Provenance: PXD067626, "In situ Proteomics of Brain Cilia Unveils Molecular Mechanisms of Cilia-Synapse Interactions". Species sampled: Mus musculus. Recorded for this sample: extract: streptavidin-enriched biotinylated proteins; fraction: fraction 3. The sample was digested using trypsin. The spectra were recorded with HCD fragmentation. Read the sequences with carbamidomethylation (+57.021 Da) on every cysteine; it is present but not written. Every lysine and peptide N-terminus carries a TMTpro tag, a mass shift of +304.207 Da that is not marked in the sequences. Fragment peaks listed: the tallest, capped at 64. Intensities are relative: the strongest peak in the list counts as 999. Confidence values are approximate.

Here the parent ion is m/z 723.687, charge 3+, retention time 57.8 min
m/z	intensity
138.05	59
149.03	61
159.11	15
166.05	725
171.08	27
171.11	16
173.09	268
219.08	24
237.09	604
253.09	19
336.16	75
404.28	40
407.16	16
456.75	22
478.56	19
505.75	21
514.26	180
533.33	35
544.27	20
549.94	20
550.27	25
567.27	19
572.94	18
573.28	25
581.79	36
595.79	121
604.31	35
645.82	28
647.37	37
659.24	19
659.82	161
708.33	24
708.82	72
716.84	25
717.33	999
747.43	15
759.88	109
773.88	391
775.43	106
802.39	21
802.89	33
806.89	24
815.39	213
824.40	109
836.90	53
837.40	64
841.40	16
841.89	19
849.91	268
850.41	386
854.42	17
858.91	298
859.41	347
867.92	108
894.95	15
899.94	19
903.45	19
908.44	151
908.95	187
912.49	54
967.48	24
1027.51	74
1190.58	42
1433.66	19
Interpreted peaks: y1+ = 166.05; y2+ = 237.09; y3+ = 336.16; b1+ = 404.28; b2+ = 533.33; b3+ = 647.37; b4+ = 775.43; b5+ = 912.49; b5++ = 456.75; b6+ = 1027.51; b6++ = 514.26; b7+ = 1190.58; b7++ = 595.79; b8++ = 659.82; b9+ = 1433.66; b9++ = 717.33; b10++ = 773.88; b11++ = 824.40; b12++ = 867.92; y2-CH4SO+ = 173.09; y2-H2O+ = 219.08; b6-NH3++ = 505.75; b9-H2O++ = 708.33; b9-NH3++ = 708.82; b11-H2O++ = 815.39; b12-H2O++ = 858.91; b13-H2O++ = 908.44; a4+ = 747.43; int VA = 171.11; int HD = 253.09; int DYQ = 407.16; b12-H2O++ isotope = 859.41; b13-H2O++ isotope = 908.95
Plausible peptides:
* VENQHDYQDITSVVAM(+15.99) (confidence 99%)
Modified residues: oxidation on M16
Monoisotopic mass: 2168.0380 Da
Share of listed intensity explained: 78%
Bonds covered: 15 of 15
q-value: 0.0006
Protein match: Synapsin-3 (Syn3, Q8JZP2)
Residues: 260-275
Protein's organism: Mus musculus
Observed mass: 2168.039 Da
Cleavage: one end was not made by the enzyme